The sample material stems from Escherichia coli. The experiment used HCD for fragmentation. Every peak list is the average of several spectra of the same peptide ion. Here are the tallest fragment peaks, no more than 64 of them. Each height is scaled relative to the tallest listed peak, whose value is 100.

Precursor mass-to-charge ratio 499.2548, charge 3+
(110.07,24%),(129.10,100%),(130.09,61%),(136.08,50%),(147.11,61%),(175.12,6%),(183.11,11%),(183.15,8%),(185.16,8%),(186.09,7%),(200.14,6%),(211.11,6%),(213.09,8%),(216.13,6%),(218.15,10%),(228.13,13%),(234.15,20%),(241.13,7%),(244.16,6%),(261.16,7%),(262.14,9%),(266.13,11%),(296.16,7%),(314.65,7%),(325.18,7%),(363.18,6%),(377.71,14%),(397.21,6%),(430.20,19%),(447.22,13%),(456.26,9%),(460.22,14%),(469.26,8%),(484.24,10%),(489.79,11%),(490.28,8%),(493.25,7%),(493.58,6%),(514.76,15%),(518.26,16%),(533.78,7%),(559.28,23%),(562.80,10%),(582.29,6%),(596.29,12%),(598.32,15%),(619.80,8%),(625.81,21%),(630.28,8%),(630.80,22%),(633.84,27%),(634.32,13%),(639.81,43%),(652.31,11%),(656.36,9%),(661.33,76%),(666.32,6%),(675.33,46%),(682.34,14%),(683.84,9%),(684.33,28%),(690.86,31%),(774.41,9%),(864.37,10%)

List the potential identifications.
TRGDEALREYSAK
Probability: 99%
Alternatives: none in contention

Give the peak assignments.
147.11 is y1 | 218.15 is y2 | 469.26 is y8 2+ | 533.78 is y9 2+ | 619.80 is y11 2+ | 430.20 is b4 | 630.28 is b6 | 514.76 is b9 2+ | 596.29 is b10 2+ | 639.81 is b11 2+ | 675.33 is b12 2+ | 129.10 is y1-H2O | 130.09 is y1-NH3 | 200.14 is y2-H2O | 582.29 is y10-H2O 2+ | 241.13 is b2-NH3 | 630.80 is b11-H2O 2+ | 666.32 is b12-H2O 2+ | 493.25 is p-H2O 3+ | 493.58 is p-NH3 3+ | 136.08 is Imm-Y